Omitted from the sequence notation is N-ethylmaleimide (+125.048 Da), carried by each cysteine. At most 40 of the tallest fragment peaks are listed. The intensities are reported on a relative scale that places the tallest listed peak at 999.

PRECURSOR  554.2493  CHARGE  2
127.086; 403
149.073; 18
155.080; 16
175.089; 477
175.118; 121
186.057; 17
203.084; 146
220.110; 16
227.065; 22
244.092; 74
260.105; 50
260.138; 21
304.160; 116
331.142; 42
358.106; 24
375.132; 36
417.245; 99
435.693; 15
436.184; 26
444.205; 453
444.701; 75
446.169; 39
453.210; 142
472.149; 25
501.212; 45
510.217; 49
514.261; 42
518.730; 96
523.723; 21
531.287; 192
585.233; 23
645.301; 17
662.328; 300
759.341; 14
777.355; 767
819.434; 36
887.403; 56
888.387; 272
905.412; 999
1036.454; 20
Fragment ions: 175.118 [y1 +R], 304.160 [y2 +E], 417.245 [y3 +L], 531.287 [y4 +N], 662.328 [y5 +M], 777.355 [y6 +D], 905.412 [y7 +Q], 453.210 [y7 2+], 1036.454 [y8 +M], 518.730 [y8 2+], 203.084 [b2 +AM], 331.142 [b3 +Q], 446.169 [b4 +D], 514.261 [y4-NH3], 645.301 [y5-NH3], 759.341 [y6-H2O], 887.403 [y7-H2O], 888.387 [y7-NH3], 444.205 [y7-H2O 2+], 444.701 [y7-NH3 2+], 510.217 [y8-NH3 2+], 175.089 [a2], 244.092 [internal QD], 260.105 [internal MQ], 375.132 [internal MQD]
First choice: AMQDMNLER
How sure: 0.99
Modified residues: none; Calculated monoisotopic mass: 1106.4849 Da; Share of listed intensity explained: 87%; Backbone bonds with an ion: 8 of 8; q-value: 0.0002; Precursor neutral mass: 1106.484 Da

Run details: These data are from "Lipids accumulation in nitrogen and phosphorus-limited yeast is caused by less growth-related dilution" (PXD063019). The study covers Yarrowia lipolytica and Rhodotorula toruloides. Sample details: strain: IFO0880; material: cells; method: label-free data-dependent acquisition, Orbitrap Fusion Lumos. Digestion protease: trypsin. Fragmentation method: HCD.